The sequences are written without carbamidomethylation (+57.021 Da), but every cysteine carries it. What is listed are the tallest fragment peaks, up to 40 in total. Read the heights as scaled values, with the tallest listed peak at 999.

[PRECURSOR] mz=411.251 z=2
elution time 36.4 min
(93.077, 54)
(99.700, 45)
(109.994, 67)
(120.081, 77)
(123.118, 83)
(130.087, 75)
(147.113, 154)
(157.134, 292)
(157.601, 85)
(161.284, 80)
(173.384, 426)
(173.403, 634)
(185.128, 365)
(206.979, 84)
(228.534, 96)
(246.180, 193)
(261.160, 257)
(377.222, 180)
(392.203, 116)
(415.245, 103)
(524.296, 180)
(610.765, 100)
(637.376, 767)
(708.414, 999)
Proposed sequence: IALFMVK, confident
Theoretical neutral mass: 820.4881 Da | Backbone bonds with an ion: 6 of 6 | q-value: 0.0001 | Source protein: Recombination protein RecR (recR, A0A0D8FTF8) | Location: 27-33 | Neutral mass: 820.487 Da | Order not shown by the fragments: none
Labelled peaks:
  120.081 immonium F
  130.087 y(1)-NH3
  147.113 y(1)
  157.134 a(2)
  185.128 b(2)
  246.180 y(2)
  261.160 int. LF
  377.222 y(3)
  392.203 int. LFM
  524.296 y(4)
  637.376 y(5)
  708.414 y(6)

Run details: Biological source: Ferrimicrobium acidiphilum DSM 19497. Experimental condition: run type: fraction series; strain: DSM 19497; material: cells; fraction: basic reverse phase fraction 04. The digestion used trypsin. Setup: Orbitrap Fusion, HCD.